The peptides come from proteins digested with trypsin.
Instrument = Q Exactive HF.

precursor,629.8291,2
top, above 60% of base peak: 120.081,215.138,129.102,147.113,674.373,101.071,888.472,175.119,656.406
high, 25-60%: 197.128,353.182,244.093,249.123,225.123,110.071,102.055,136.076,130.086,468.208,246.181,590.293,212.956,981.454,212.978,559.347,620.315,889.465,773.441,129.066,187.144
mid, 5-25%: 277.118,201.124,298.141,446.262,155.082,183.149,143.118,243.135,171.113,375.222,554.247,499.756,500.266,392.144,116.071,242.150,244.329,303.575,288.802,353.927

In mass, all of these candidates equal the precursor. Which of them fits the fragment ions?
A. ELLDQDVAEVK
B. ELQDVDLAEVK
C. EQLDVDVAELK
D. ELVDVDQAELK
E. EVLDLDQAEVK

Option B. Ion matches (b and y): 5 for A, 9 for B, 5 for C, 2 for D and 4 for E.

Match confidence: 0.99
Peak labels:
147.113  y1
246.181  y2
375.222  y3
446.262  y4
559.347  y5
674.373  y6
773.441  y7
888.472  y8
243.135  b2
129.102  y1-H2O
130.086  y1-NH3
225.123  b2-H2O
353.182  b3-H2O
468.208  b4-H2O
102.055  a1
215.138  a2
101.071  imm(Q)